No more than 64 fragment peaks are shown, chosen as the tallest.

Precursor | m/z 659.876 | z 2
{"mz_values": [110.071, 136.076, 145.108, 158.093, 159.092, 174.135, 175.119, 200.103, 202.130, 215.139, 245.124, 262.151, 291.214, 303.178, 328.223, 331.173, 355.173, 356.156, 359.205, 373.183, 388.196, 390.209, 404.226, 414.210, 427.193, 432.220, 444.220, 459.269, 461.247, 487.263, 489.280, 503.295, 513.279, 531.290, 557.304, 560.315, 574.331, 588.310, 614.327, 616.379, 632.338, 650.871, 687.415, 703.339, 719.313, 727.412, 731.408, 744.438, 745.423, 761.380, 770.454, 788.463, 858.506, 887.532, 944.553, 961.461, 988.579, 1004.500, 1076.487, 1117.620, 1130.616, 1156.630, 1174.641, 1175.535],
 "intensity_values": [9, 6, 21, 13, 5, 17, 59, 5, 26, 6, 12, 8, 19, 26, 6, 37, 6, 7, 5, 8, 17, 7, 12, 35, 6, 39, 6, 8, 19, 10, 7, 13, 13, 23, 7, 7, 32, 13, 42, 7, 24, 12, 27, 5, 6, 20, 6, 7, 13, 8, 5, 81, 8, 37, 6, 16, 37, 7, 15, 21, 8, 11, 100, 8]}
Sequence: [iTRAQ4plex]-GETVTILAQSR (99%)
Molecular formula: C53[13C]3H99N16[15N]O19
Calculated monoisotopic mass: 1317.7374 Da
Backbone bonds with an ion: 10 of 10
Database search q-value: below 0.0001
Protein match: Tight junction protein 2 (Tjp2, Q9Z0U1)
Species: Mus musculus
Observed mass: 1317.737 Da
Stretches of unproven order: none
Fragment assignments: 175.119 y1+ | 262.151 y2+ | 390.209 y3+ | 461.247 y4+ | 574.331 y5+ | 687.415 y6+ | 788.463 y7+ | 887.532 y8+ | 988.579 y9+ | 1117.620 y10+ | 202.130 b1+ | 331.173 b2+ | 432.220 b3+ | 531.290 b4+ | 632.338 b5+ | 745.423 b6+ | 858.506 b7+ | 158.093 y1-NH3+ | 245.124 y2-NH3+ | 373.183 y3-NH3+ | 444.220 y4-NH3+ | 557.304 y5-NH3+ | 770.454 y7-H2O+ | 414.210 b3-H2O+ | 513.279 b4-H2O+ | 614.327 b5-H2O+ | 727.412 b6-H2O+ | 174.135 a1+ | 303.178 a2+ | 404.226 a3+ | 503.295 a4+ | 650.871 prec-H2O++ | 200.103 internal AQ | 215.139 internal TI | 328.223 internal TIL | 145.108 intact tag

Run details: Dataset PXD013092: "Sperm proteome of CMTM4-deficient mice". The sample originates from Mus musculus. Sample details: material: sperm; itraq mix: Cmtm4 knockout and wild type. Protease for the digest: trypsin. Tandem mass spectra were obtained on Q Exactive.